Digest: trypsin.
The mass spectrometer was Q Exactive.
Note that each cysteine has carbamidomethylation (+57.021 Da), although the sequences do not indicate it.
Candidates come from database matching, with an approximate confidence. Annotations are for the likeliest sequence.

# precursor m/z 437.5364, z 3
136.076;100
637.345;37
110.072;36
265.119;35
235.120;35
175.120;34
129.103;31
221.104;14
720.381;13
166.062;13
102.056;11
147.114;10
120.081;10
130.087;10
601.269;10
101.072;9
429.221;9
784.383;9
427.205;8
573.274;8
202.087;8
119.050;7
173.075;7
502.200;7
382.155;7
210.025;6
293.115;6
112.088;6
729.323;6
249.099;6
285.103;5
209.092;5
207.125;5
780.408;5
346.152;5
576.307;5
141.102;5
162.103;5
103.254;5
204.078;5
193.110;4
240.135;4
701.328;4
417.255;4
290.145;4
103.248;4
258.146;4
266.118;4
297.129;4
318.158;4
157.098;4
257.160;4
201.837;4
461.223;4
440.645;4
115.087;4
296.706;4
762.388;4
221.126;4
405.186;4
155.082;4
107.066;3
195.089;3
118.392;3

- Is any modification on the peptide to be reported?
  Yes. Present: oxidation on M5.

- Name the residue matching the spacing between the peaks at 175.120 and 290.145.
  Measured gap 115.025 versus residue mass 115.027: a match to aspartate (D).

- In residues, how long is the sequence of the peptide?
  Peptide length = 10 residues.

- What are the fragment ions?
  y_1	175.120
y_2	290.145
y_3	427.205
y_5	637.345
y_6	784.383
y_7(2+)	461.223
b_2	293.115
y_6-CH4SO	720.381
y_7-CH4SO(2+)	429.221
a_2	265.119
int(PH-CO)	207.125
int(PH)	235.120
int(HM[Oxidation])	285.103
int(PHM[Oxidation])	382.155
Imm-E	102.056
Imm-H	110.072
Imm-R-NH3	112.088
Imm-Y	136.076

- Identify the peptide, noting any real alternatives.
  1) YEPHM[Oxidation]PLHDR [99%]

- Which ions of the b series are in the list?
  b2.

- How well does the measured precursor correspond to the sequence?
  Theoretical m/z 437.5364; mass error 0.0 ppm.